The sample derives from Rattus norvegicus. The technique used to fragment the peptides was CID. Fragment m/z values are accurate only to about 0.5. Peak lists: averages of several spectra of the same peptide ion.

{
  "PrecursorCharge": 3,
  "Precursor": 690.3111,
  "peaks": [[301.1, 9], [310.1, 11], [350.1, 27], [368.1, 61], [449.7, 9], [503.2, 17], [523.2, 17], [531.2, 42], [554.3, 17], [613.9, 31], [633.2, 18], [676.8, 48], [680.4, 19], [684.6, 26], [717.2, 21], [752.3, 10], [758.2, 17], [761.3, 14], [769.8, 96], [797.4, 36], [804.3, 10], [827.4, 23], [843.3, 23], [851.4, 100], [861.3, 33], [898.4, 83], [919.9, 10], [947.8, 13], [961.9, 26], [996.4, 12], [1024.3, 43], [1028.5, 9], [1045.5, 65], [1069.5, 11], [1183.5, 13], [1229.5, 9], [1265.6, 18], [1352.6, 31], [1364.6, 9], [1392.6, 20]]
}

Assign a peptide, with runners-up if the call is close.
DDHYWSGYFTSRPFYK [very high]

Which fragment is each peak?
| m/z | ion |
|---|---|
| 310.1 | y(2)+ |
| 350.1 | b(3)-H2O+ |
| 368.1 | b(3)+ |
| 449.7 | y(7)++ |
| 503.2 | a(4)+ |
| 523.2 | y(8)++ |
| 531.2 | b(4)+ |
| 554.3 | y(4)+ |
| 613.9 | y(14)+++ |
| 633.2 | y(10)++ |
| 676.8 | y(11)++ |
| 680.4 | b(11)++ |
| 684.6 | precursor-H2O+++ |
| 717.2 | b(5)+ |
| 758.2 | b(12)++ |
| 761.3 | y(12)-NH3++ or y(12)-H2O++ |
| 769.8 | y(12)++ |
| 797.4 | y(6)+ |
| 804.3 | b(6)+ |
| 843.3 | b(7)-H2O+ |
| 851.4 | y(13)++ |
| 861.3 | b(7)+ |
| 898.4 | y(7)+ |
| 919.9 | y(14)++ |
| 961.9 | b(15)++ |
| 1024.3 | b(8)+ |
| 1028.5 | y(8)-NH3+ |
| 1045.5 | y(8)+ |
| 1265.6 | y(10)+ |
| 1352.6 | y(11)+ |

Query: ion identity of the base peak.
The ion y(13)++ gives the peak at m/z 851.4; it corresponds to the last 13 residues (YWSGYFTSRPFYK), charge 2+.

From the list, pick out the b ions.
b3, b4, b5, b6, b7, b8, b11, b12 and b15.

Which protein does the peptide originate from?
Alpha-mannosidase 2 (Man2a1, P28494), residues 499 to 514.